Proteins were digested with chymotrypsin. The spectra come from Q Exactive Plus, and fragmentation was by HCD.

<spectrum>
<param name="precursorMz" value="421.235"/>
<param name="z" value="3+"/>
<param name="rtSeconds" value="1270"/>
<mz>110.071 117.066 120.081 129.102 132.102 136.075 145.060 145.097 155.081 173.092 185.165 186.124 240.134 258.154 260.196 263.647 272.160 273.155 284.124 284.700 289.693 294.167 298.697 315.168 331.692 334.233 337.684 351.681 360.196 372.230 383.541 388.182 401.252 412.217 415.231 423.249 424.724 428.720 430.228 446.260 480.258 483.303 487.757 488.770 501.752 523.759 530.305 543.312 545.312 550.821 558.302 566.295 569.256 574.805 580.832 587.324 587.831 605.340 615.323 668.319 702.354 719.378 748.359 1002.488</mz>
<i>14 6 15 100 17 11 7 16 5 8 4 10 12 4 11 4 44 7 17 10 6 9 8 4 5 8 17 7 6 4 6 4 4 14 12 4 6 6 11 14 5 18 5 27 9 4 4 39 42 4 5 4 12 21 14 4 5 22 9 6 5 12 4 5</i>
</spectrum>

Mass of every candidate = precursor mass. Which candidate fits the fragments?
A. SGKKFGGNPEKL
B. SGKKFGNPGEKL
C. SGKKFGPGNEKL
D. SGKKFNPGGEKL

It is B, SGKKFGNPGEKL.

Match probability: 99%
Ion assignments:
- y1 +L, 132.102
- y2 +K, 260.196
- y4 +GE, 446.260
- y5 +P, 543.312
- y5++, 272.160
- y11++, 587.831
- b2 +SG, 145.060
- b3 +K, 273.155
- b4 +K, 401.252
- b6 +FG, 605.340
- b7 +N, 719.378
- b7++, 360.196
- b10++ +PGE, 501.752
- y5-NH3++, 263.647
- b5-H2O, 530.305
- b6-H2O, 587.324
- b6-H2O++, 294.167
- b7-NH3, 702.354
- b7-NH3++, 351.681
- b9-NH3++, 428.720
- a2, 117.066
- parent-H2O+++, 415.231
- internal PGE, 284.124
- internal GEK, 315.168
- internal PGEK, 412.217
- immonium F, 120.081